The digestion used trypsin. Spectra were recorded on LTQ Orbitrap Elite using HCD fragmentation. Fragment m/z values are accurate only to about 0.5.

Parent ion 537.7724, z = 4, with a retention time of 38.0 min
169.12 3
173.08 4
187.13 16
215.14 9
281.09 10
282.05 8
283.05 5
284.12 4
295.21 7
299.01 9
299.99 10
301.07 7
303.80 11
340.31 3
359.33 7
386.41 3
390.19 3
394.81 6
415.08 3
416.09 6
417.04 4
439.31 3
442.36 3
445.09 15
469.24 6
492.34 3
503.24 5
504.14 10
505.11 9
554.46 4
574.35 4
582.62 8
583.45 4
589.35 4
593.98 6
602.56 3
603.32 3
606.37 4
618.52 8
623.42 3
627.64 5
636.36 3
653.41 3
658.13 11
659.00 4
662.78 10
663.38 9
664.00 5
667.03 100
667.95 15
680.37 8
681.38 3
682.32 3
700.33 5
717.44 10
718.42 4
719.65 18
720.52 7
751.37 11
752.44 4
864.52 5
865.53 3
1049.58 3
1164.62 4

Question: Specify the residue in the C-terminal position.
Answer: K, lysine.

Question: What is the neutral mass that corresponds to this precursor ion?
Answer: Evaluating 4 × (m/z − 1.00728) gives 2147.060 Da.

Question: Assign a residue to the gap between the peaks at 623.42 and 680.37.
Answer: The distance between the peaks is 56.95, which fits the residue mass of glycine (G), 57.02.

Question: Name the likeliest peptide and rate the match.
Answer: TLLNM(+15.99)QVPAGNELAGMAHHK
Reliability: 0.99

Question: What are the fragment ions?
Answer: 187.13 a2, 215.14 b2, 442.36 b4, 445.09 y13^3+, 492.34 y4, 554.46 y10^2+, 589.35 b5, 606.37 y5-NH3, 618.52 y12^2+, 623.42 y5, 663.38 y6-NH3, 667.03 y13^2+, 680.37 y6, 681.38 y6 M+1, 700.33 b6-NH3, 717.44 b6, 718.42 b6 M+1, 751.37 y7, 752.44 y7 M+1, 1164.62 y11

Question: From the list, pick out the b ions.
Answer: b2, b4, b5 and b6.

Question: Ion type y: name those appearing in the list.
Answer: y4, y5, y6, y7, y10, y11, y12 and y13.

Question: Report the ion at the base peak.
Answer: Identity of m/z 667.03: y13^2+ - the last 13 residues (PAGNELAGMAHHK), charge 2+.

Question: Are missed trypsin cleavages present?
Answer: Count: 0.